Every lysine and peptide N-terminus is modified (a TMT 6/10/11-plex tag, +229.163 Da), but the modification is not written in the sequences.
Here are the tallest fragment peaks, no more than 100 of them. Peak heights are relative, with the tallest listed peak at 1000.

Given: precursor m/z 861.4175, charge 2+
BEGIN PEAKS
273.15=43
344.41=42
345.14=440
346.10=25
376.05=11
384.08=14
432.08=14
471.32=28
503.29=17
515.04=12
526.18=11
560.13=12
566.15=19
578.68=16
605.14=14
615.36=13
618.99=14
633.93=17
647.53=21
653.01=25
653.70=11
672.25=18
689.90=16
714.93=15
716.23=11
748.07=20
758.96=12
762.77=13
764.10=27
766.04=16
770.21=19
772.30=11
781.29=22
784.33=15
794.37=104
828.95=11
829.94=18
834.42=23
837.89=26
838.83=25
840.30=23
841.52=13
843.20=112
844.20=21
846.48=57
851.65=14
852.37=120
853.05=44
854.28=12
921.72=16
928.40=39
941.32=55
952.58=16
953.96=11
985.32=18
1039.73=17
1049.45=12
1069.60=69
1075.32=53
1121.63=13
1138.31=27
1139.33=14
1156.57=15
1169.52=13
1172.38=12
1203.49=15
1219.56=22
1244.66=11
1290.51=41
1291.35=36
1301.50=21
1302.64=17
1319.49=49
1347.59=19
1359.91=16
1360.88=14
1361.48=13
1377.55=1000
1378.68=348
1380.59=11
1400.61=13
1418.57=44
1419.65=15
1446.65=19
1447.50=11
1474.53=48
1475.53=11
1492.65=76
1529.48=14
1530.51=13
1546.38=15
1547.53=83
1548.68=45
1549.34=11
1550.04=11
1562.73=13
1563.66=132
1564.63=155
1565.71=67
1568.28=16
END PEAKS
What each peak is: b1 at 345.14, y6 at 781.29, b5 at 794.37, precursor-H2O 2+ at 852.37, y7 at 928.40, b6 at 941.32, b7 at 1069.60, y8 at 1075.32, b8-H2O at 1138.31, y10 at 1290.51, y10 iso1 at 1291.35, b9-H2O at 1301.50, b9-H2O iso1 at 1302.64, b9 at 1319.49, y11 at 1377.55, y11 iso1 at 1378.68, b10 at 1418.57, b10 iso1 at 1419.65, b11 at 1547.53, b11 iso1 at 1548.68
Proposed sequence: N(deam)SSQFFQSYVER, 0.90
Mods: deamidation on N1 | Elemental formula: C74[13C]4H113N18[15N]O25 | Explained intensity: 58% | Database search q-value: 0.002 | From protein: Cytoskeleton-associated protein 5 (CKAP5, Q14008) | Neutral mass: 1720.820 Da | Order not shown by the fragments: S3-Q4, S8-Y9

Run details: This one is from Homo sapiens. Conditions of this sample: material: nuclear lysate; extract: streptavidin enrichment of biotin-tagged chromatin proteins. Enzyme: trypsin. Run on LTQ Orbitrap, fragmented with CID. Fragment m/z values are accurate only to about 0.5.